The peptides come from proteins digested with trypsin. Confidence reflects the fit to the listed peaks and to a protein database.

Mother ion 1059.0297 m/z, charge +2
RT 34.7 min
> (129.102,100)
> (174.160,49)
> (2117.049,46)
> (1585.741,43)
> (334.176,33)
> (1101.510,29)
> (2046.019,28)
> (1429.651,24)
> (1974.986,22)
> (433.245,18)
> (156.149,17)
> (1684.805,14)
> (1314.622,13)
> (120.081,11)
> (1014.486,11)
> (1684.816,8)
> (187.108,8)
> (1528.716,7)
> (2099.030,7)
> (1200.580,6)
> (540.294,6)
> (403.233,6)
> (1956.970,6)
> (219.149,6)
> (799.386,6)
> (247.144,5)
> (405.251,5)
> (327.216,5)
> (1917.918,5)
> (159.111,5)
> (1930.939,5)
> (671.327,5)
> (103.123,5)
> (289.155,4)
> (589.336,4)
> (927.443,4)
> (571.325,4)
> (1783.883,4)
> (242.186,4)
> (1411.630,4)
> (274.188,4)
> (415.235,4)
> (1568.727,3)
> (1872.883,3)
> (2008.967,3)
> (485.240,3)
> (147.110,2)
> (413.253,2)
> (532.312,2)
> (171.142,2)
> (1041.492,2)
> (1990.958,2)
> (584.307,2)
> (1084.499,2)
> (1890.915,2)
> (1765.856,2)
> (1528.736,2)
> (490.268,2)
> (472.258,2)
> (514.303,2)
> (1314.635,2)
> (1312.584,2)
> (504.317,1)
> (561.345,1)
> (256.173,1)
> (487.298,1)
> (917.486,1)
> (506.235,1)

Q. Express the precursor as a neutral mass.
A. 2116.045 Da = 2 × (m/z − 1.00728).

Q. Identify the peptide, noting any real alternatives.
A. SVFVVGVDNVSSQQMHEVR
Posterior probability: 99%

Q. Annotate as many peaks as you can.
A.
immonium F 120.081
a2 159.111
b2 187.108
int VF-CO 219.149
int VF 247.144
y2 274.188
b3 334.176
y3 403.233
a4 405.251
b4-H2O 415.235
b4 433.245
a5 504.317
b5-H2O 514.303
b5 532.312
y4 540.294
b6-H2O 571.325
b6 589.336
y5 671.327
y6 799.386
y7 927.443
y8 1014.486
y9 1101.510
y10 1200.580
y11 1314.622
y12-H2O 1411.630
y12 1429.651
y13 1528.716
y14-NH3 1568.727
y14 1585.741
y15 1684.805
y16-H2O 1765.856
y16 1783.883
y17 1930.939
precursor 2117.049

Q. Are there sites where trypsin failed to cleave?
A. None.

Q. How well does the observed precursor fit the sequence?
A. Using the theoretical m/z of 1059.0258, one obtains an error of +3.6 ppm.

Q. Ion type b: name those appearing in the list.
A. b2, b3, b4, b5 and b6.

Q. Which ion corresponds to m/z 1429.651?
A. m/z: 1429.651 | Ion: y12 | Description: the last 12 residues (DNVSSQQMHEVR), charge 1+